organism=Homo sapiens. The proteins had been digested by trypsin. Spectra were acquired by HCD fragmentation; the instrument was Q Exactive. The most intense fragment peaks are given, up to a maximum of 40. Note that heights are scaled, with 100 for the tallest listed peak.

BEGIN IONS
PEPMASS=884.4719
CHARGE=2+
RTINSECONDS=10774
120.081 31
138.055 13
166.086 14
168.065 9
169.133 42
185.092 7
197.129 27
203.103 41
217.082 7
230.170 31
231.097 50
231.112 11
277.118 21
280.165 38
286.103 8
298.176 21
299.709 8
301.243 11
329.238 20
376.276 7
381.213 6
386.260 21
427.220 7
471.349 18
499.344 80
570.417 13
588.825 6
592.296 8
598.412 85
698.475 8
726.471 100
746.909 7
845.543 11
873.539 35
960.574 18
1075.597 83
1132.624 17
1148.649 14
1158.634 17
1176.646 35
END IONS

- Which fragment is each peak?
  y1 +F: 166.09
y5: 592.30
b1 +[TMT6plex]-V: 329.24
b2 +G: 386.26
b3 +L: 499.34
b4 +V: 598.41
b5 +Q: 726.47
b6 +F: 873.54
b7 +S: 960.57
b8 +D: 1075.60
b9 +T: 1176.65
y2-H2O: 277.12
b9-H2O: 1158.63
a1: 301.24
a3: 471.35
a4: 570.42
a5: 698.48
a6: 845.54
a9: 1148.65
internal-PV-CO: 169.13
internal-PV: 197.13
internal-TE-CO: 203.10
internal-DT: 217.08
internal-TE: 231.10
internal-TPV-H2O: 280.17
internal-TPV: 298.18
internal-PVTE: 427.22
imm F: 120.08
cleaved tag: 230.17

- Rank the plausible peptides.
  [TMT6plex]-VGLVQFSDTPVTEF 0.99

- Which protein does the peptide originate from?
  Collagen alpha-3(VI) chain (COL6A3, P12111), residues 678 to 691.

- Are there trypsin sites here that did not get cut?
  No.

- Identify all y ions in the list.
  y1 and y5.

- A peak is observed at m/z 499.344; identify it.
  You are looking at b3 at m/z 499.344, which corresponds to the first 3 residues (VGL), charge 1+.